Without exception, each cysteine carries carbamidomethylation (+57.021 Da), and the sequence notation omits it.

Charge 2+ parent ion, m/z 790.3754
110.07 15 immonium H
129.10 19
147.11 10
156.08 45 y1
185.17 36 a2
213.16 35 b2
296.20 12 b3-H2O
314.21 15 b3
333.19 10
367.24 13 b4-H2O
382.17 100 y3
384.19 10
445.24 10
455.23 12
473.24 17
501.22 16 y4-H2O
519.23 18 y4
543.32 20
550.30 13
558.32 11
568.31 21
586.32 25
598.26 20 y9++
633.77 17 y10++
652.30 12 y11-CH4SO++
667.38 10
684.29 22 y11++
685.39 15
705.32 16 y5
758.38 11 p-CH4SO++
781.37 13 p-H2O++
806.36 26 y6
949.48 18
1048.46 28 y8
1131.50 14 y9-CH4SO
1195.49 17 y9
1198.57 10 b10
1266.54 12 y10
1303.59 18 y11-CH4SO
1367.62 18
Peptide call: VLTAM[+15.9949]NQTWHPEH [almost certain]
Modified residues: oxidation on M5; Molecular formula: C69H102N20O21S; Error: +7.2 ppm; Intensity explained: 69%; Protein: Leupaxin (LPXN, O60711); Residues: 222-234; Species: Homo sapiens; Precursor neutral mass: 1578.736 Da; Residues the ladder does not order: V1-L2, N6-Q7, P11-E12

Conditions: Organism: Homo sapiens. MS/MS fragmentation: HCD.